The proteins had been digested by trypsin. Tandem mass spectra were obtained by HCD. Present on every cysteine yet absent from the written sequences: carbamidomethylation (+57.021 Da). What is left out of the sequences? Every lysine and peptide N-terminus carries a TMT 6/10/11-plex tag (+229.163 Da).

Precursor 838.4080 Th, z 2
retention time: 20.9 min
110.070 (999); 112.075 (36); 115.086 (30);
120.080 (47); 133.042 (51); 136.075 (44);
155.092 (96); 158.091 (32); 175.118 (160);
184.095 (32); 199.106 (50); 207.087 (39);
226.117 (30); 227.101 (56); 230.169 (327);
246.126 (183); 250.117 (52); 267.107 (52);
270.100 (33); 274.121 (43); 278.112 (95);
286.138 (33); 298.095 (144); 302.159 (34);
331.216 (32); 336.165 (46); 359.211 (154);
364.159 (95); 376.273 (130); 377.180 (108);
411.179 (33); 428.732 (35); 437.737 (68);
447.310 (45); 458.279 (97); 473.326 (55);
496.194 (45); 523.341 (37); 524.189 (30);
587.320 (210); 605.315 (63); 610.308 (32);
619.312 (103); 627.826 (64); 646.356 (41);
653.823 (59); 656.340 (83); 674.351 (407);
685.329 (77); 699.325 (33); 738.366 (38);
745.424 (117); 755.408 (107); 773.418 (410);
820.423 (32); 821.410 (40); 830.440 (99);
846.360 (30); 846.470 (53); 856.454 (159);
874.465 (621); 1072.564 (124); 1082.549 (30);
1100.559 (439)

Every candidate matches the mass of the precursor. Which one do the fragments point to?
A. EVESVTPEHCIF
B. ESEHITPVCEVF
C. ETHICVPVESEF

EVESVTPEHCIF, option A.

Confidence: 0.99
Annotation: 359.211 b(1) | 458.279 b(2) | 587.320 b(3) | 674.351 b(4) | 773.418 b(5) | 874.465 b(6) | 1100.559 b(8) | 619.312 b(9)^2+ | 699.325 b(10)^2+ | 656.340 b(4)-H2O | 755.408 b(5)-H2O | 856.454 b(6)-H2O | 1082.549 b(8)-H2O | 610.308 b(9)-H2O^2+ | 331.216 a(1) | 646.356 a(4) | 745.424 a(5) | 846.470 a(6) | 1072.564 a(8) | 199.106 int(TP) | 227.101 int(PE) | 246.126 int(CI-CO) | 267.107 int(EH) | 270.100 int(HC-CO) | 274.121 int(CI) | 298.095 int(HC) | 364.159 int(PEH) | 411.179 int(HCI) | 524.189 int(PEHC) | 110.070 imm(H) | 120.080 imm(F) | 133.042 imm(C(cam)) | 230.169 intact tag